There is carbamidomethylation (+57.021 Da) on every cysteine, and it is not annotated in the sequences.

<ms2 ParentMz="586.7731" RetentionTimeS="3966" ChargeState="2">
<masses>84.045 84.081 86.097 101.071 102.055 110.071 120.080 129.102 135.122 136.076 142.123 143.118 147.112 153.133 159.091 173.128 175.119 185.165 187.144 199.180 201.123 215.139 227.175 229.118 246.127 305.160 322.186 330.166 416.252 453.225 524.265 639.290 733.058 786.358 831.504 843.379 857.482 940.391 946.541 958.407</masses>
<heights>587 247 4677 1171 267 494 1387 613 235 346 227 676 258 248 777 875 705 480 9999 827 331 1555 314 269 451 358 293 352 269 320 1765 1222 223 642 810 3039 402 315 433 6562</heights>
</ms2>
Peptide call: TLDGFDAMFR, 99%
PTMs: none; Calculated monoisotopic mass: 1171.5332 Da; Intensity explained: 75%; Cleavages seen: 8 of 9; Source protein: Cytoplasmic FMR1-interacting protein 1 (CYFIP1, Q7L576); Order not fixed by the main ion series: T1-L2
Peak annotations:
- a2, 187.144
- y8, 958.407
- imm L/I, 86.097
- y7, 843.379
- y4, 524.265
- b2, 215.139
- imm F, 120.080
- y5, 639.290
- y1, 175.119
- y6, 786.358
- y2-NH3, 305.160
- b3, 330.166
- LD-CO internal, 201.123
- y3, 453.225
- y8-H2O, 940.391
- y2, 322.186
- LD internal, 229.118

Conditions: Taxon: Homo sapiens. Fragment ions were generated by HCD.